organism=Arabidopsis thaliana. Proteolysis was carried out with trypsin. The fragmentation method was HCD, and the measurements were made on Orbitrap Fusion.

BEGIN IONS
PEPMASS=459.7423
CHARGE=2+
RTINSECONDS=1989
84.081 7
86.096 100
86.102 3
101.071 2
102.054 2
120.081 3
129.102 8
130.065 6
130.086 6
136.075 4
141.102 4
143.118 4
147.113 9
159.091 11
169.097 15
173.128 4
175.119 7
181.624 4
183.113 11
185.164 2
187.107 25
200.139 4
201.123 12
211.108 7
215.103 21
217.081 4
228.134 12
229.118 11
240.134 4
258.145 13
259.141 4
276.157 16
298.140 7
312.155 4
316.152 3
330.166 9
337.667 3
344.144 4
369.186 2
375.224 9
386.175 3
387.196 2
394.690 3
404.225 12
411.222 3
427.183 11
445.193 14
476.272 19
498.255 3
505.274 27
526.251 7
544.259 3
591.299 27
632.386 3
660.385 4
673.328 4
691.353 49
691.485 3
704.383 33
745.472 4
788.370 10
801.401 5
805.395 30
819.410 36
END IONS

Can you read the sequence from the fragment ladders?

Neutral mass 917.470 Da (precursor m/z 459.7423, 2+).

y series, reading in from the C-terminus, initial value water plus a proton (19.018):
y1 147.113: +128.095 = K
y2 276.157: +129.044 = E
y3 375.224: +99.067 = V
y4 476.272: +101.048 = T
y5 591.299: +115.027 = D
y6 704.383: +113.084 = L/I
y7 819.410: +115.027 = D
Delta (MH+ - last y): 99.07 = V

b-ion series, N-terminus onward, starting at 1.007 (a proton):
b2 215.103: +214.096 = tentatively D + V, order unknown
b? 544.259: +329.156 = an open gap
Interval from the last b ion to the full peptide (MH+ less H2O): 356.21 = an open gap

The peptide comes out as VDIDTVEK, calculated mass 917.471 Da. The masses do not tell L from I, so that choice is not read from the ladders.

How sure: 99%
Fragment matches: Imm-K-NH3 = 84.081; Imm-L/I = 86.096; Imm-E = 102.054; y1-H2O = 129.102; y1-NH3 = 130.086; y1 = 147.113; internal-TV-CO = 173.128; internal-TV-H2O = 183.113; a2 = 187.107; internal-TV = 201.123; b2 = 215.103; internal-DT = 217.081; internal-DI = 229.118; y2-H2O = 258.145; y2 = 276.157; internal-DTV-H2O = 298.140; internal-IDT-H2O = 312.155; internal-DTV = 316.152; internal-IDT = 330.166; internal-DID = 344.144; y3 = 375.224; internal-DIDT = 445.193; y4 = 476.272; b5-H2O = 526.251; b5 = 544.259; y5 = 591.299; y6 = 704.383; y7-H2O = 801.401; y7 = 819.410